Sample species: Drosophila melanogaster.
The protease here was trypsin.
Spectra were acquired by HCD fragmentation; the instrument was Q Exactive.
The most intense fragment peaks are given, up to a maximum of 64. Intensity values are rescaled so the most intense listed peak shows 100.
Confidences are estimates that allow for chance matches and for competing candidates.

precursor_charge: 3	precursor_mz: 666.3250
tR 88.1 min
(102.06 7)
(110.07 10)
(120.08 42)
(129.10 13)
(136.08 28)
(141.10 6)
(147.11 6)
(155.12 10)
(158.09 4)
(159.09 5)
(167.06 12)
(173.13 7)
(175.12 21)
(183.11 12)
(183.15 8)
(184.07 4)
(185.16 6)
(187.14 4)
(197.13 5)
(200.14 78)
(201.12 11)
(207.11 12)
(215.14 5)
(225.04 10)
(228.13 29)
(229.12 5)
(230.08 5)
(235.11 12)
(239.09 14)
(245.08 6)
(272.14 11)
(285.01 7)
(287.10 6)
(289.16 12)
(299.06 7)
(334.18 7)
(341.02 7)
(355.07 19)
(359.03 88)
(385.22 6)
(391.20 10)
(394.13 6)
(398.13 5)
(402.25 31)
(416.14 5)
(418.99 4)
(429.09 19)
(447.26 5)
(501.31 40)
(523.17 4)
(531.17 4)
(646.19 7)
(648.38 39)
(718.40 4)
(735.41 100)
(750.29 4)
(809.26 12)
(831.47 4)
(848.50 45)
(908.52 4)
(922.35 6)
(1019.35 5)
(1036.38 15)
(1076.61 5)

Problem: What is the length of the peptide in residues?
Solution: Number of residues: 17.

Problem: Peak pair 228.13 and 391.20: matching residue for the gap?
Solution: They sit 163.07 apart, and that matches tyrosine (Y) (residue mass 163.06).

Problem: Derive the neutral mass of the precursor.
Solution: 1995.953 Da. Working: subtract the proton mass 1.00728 from the m/z, then multiply by 3.

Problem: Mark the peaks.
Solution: [(175.12, "y1"), (289.16, "y2"), (402.25, "y3"), (501.31, "y4"), (648.38, "y5"), (735.41, "y6"), (848.50, "y7"), (1076.61, "y9"), (228.13, "b2"), (391.20, "b3"), (750.29, "b6"), (1036.38, "b9"), (158.09, "y1-NH3"), (272.14, "y2-NH3"), (385.22, "y3-NH3"), (831.47, "y7-NH3"), (1019.35, "b9-NH3"), (200.14, "a2"), (173.13, "internal-LS-CO"), (183.11, "internal-LS-H2O"), (201.12, "internal-LS"), (207.11, "internal-SF-CO"), (229.12, "internal-DL"), (230.08, "internal-ND"), (235.11, "internal-SF"), (245.08, "internal-DE"), (287.10, "internal-GND"), (334.18, "internal-SFV"), (394.13, "internal-YDD"), (416.14, "internal-DEGN"), (447.26, "internal-LSFV"), (523.17, "internal-YDDE"), (102.06, "immonium E"), (120.08, "immonium F"), (136.08, "immonium Y")]

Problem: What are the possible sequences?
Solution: NIYDDEGNDLLSFVINR
ID confidence: secure

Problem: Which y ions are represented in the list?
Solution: y1, y2, y3, y4, y5, y6, y7 and y9.